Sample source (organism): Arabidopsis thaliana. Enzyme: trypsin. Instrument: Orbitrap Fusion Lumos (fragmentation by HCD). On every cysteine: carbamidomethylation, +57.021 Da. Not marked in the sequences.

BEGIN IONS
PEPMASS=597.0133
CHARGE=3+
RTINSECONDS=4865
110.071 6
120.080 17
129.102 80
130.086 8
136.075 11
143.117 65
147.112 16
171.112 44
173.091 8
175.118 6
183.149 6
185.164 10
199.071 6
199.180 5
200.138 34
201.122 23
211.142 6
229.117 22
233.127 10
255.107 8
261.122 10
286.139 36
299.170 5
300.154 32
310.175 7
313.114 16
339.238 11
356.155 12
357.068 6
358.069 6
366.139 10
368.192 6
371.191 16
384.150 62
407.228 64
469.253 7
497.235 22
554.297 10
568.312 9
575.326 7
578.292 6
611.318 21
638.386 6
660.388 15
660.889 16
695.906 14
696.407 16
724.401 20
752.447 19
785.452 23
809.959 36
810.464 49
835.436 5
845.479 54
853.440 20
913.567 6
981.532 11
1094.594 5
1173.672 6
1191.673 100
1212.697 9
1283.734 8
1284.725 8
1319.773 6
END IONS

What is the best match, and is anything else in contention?
VADLAKPLKELGFPYK
Certainty: 99%
Next best: none in contention

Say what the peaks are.
120.080 [F immonium], 129.102 [y1-H2O], 130.086 [y1-NH3], 136.075 [Y immonium], 143.117 [a2], 147.112 [y1], 171.112 [b2], 183.149 [int PL-CO], 200.138 [int AK], 201.122 [int DL-CO], 211.142 [int PL], 229.117 [int DL], 233.127 [int PY-CO], 261.122 [int PY], 286.139 [b3], 300.154 [int ADL], 310.175 [y2], 339.238 [int KPL], 371.191 [int ADLA], 407.228 [y3], 554.297 [y4], 611.318 [y5], 638.386 [int PLKELG], 660.388 [y11++], 660.889 [y11++ iso1], 695.906 [y12++], 696.407 [y12++ iso1], 724.401 [y6], 752.447 [y13++], 809.959 [y14++], 810.464 [y14++ iso1], 835.436 [y7-H2O], 845.479 [y15++], 853.440 [y7], 981.532 [y8], 1173.672 [y10-H2O], 1191.673 [y10], 1319.773 [y11]

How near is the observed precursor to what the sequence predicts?
The theoretical value, m/z 597.0135, yields a relative error of -0.3 ppm.